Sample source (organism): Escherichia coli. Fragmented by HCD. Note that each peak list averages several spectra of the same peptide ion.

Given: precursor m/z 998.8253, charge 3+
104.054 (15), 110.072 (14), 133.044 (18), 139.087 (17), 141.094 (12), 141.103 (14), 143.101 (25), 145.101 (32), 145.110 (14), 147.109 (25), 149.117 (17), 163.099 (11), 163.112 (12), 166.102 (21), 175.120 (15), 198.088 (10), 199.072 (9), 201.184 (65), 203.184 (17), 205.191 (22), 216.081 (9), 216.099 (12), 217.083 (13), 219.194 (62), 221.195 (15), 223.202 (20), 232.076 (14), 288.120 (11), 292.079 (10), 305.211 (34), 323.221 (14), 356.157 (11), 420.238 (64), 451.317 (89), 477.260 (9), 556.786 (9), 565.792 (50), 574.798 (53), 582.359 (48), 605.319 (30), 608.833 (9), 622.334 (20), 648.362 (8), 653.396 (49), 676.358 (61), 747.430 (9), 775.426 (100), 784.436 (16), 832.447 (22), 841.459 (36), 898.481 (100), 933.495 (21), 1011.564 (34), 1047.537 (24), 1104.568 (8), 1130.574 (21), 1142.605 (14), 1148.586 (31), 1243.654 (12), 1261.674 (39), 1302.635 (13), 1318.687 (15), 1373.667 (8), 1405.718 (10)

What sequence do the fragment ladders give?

The precursor's neutral mass is 2993.454 Da, given m/z 998.8253 and charge 3+.

With water plus a proton (19.018) as the starting point, the y ladder from the C-terminus reads:
y1 451.317: +432.299 = K(+304.21)
y2 582.359: +131.042 = M
y3 653.396: +71.037 = A
y4 784.436: +131.040 = M
y5 841.459: +57.023 = G
y6 898.481: +57.022 = G
y7 1011.564: +113.083 = L/I
y8 1142.605: +131.041 = M
y 1302.635: +160.030 = a gap that may be C + G (this step gives no order)
y 1373.667: +71.032 = A
Subtract the last y ion from the whole peptide (MH+): 1620.79 = an unread stretch

Take a proton (1.007) as the start and read the b series from the N-terminus:
b1 420.238: +419.231 = a mass that would fit D, after taking off the terminal +304.21
b2 477.260: +57.022 = G
b3 605.319: +128.059 = Q
b4 676.358: +71.039 = A
b5 775.426: +99.068 = V
b6 832.447: +57.021 = G
b7 933.495: +101.048 = T
b8 1047.537: +114.042 = N
b9 1148.586: +101.049 = T
b10 1261.674: +113.088 = L/I
b11 1318.687: +57.013 = G
b12 1405.718: +87.031 = S

Between the cleavages of b 1405.718 and y 1373.667, by the precursor mass: 216.08 = a gap that may be C + L/I, or D + T, or E + S (this step gives no order)

The steps fix (419.231 Da)GQAVGTNTLGS(216.08 Da)A(160.030 Da)MLGGMAMK(itraq8), where a mass stands for residues that they leave open. L is written for L/I.

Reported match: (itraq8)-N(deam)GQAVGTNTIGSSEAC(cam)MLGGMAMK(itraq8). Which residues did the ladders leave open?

- (itraq8)-N(deam): calculated 419.232, observed 419.231
- SE: calculated 216.075, observed 216.08
- C(cam): calculated 160.031, observed 160.030
The peptide's calculated mass is 2993.454 Da.

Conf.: 0.99
Peak annotations:
- y1, 451.317
- y2, 582.359
- y3, 653.396
- y4, 784.436
- y5, 841.459
- y6, 898.481
- y7, 1011.564
- y8, 1142.605
- y9, 1302.635
- y10, 1373.667
- b1, 420.238
- b2, 477.260
- b3, 605.319
- b4, 676.358
- b5, 775.426
- b6, 832.447
- b7, 933.495
- b8, 1047.537
- b9, 1148.586
- b10, 1261.674
- b11, 1318.687
- b12, 1405.718
- b9-H2O, 1130.574
- b10-H2O, 1243.654
- a4, 648.362
- a5, 747.430
- int. TN-H2O, 198.088
- int. SE-H2O, 199.072
- int. TN, 216.099
- int. SE, 217.083
- int. AC(cam), 232.076
- int. SEA, 288.120
- int. C(cam)M, 292.079
- Imm-M, 104.054
- Imm-C(cam), 133.044
- intact tag, 305.211